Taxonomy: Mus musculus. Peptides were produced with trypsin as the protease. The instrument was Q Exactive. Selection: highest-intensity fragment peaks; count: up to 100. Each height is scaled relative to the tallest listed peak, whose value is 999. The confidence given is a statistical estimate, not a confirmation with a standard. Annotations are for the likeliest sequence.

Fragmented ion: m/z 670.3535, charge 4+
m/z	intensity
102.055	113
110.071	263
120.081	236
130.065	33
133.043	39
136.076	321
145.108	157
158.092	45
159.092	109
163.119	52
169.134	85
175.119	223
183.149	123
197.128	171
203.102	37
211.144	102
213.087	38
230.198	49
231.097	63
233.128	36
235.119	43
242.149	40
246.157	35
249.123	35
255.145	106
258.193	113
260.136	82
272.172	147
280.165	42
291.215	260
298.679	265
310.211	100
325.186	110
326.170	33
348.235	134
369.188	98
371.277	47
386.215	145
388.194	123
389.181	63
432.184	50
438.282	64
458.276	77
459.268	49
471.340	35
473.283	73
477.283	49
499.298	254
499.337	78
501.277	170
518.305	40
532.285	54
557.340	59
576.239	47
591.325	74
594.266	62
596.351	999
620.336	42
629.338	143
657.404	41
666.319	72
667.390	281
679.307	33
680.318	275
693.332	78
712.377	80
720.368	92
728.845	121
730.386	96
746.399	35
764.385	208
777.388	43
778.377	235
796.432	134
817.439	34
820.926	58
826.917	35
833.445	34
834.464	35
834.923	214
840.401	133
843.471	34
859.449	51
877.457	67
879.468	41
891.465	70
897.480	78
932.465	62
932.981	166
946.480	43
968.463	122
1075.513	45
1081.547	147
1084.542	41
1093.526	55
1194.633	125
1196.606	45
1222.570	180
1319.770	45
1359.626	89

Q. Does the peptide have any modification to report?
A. Yes. Modification(s): an iTRAQ 4-plex tag on the N-terminus.

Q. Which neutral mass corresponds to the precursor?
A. First m/z − 1.00728, then × 4: 2677.385 Da.

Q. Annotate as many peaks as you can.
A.
m/z 596.351: y5
m/z 667.390: y6
m/z 680.318: b10²⁺
m/z 298.679: y5²⁺
m/z 110.071: imm(H)
m/z 499.298: y4
m/z 120.081: imm(F)
m/z 778.377: b12²⁺
m/z 175.119: y1
m/z 834.923: b13²⁺
m/z 1222.570: b9
m/z 197.128: int PV
m/z 501.277: b3
m/z 932.981: b15-H2O²⁺
m/z 145.108: cleaved tag
m/z 1081.547: b18-H2O²⁺
m/z 272.172: y2
m/z 386.215: y3
m/z 629.338: b4
m/z 796.432: y7
m/z 388.194: b2
m/z 183.149: int PL-CO
m/z 728.845: b11²⁺
m/z 102.055: imm(E)
m/z 325.186: int PLN
m/z 255.145: y2-NH3
m/z 211.144: int PL
m/z 310.211: int PVL
m/z 369.188: y3-NH3
m/z 730.386: b5
m/z 1359.626: b10
m/z 169.134: int PV-CO
m/z 260.136: b1
m/z 712.377: b5-H2O
m/z 897.480: y8
m/z 473.283: a3
m/z 891.465: b14²⁺
m/z 877.457: b6
m/z 231.097: int TE
m/z 1093.526: b8
m/z 859.449: b6-H2O
m/z 1319.770: y12
m/z 1075.513: b8-H2O
m/z 158.092: y1-NH3
m/z 946.480: b7-H2O
m/z 235.119: int HP
m/z 879.468: y8-H2O
m/z 242.149: int QL
m/z 213.087: int TE-H2O
m/z 203.102: int TE-CO
m/z 249.123: int TF

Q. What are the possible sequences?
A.
1. [+144.1021]-DQLQTFSEEHPVLLTEAPLNPR 99%